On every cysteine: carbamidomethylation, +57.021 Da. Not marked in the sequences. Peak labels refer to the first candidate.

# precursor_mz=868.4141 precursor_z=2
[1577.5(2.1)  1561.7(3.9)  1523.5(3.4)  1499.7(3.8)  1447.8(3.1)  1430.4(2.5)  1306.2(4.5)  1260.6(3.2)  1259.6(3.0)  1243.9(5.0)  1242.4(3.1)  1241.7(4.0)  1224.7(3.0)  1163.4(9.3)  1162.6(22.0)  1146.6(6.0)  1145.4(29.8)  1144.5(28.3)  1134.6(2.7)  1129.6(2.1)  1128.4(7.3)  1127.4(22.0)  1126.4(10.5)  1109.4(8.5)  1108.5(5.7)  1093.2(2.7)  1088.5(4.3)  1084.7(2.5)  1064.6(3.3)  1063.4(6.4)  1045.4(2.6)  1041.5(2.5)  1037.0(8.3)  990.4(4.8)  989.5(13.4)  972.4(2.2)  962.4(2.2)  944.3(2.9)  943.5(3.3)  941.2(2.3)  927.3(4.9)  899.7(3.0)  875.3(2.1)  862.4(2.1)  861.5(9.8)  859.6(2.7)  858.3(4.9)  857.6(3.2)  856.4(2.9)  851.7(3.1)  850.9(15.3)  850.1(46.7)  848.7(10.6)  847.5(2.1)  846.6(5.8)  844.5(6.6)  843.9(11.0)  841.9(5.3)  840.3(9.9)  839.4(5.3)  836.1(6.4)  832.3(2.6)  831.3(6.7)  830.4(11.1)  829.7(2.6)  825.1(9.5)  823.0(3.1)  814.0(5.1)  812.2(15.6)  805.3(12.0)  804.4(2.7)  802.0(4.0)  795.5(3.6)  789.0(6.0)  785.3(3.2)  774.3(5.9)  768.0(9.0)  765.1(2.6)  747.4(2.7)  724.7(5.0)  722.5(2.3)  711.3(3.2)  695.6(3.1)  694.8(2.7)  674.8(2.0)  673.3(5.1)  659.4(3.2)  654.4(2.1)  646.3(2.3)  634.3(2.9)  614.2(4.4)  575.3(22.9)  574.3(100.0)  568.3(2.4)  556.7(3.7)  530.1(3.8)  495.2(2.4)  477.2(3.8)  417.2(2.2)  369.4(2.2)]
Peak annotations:
574.3 y5
673.3 y6
861.5 y8
989.5 y9
1088.5 y10
768.0 y15++
747.4 b8
875.3 b9
962.4 b10
1063.4 b11
1162.6 b12
1561.7 b16
844.5 y8-NH3
972.4 y9-NH3
858.3 b9-NH3
1045.4 b11-H2O
1144.5 b12-H2O
1145.4 b12-NH3 or y11
575.3 y5 M+1
862.4 y8 M+1
990.4 y9 M+1
1064.6 b11 M+1
1163.4 b12 M+1
Match: NSSTSNGVQSTVPSTNR
Probability: 99%
PTMs: none; Formula: C67H114N24O30; Calculated mass: 1734.8133 Da; Error: +0.2 ppm; Explained intensity: 42%; Backbone bonds with an ion: 8 of 16; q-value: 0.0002; Neutral mass: 1734.814 Da; Order taken from the database: N1-S2, S3-G7, P13-N16

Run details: Species of origin: Ceratopteris richardii. Recorded for this sample: run type: fraction series; material: frond extract; extract: native extract, size exclusion chromatography. The sample was digested using trypsin. Instrument: Orbitrap Fusion. Fragment tolerance: 0.5 m/z.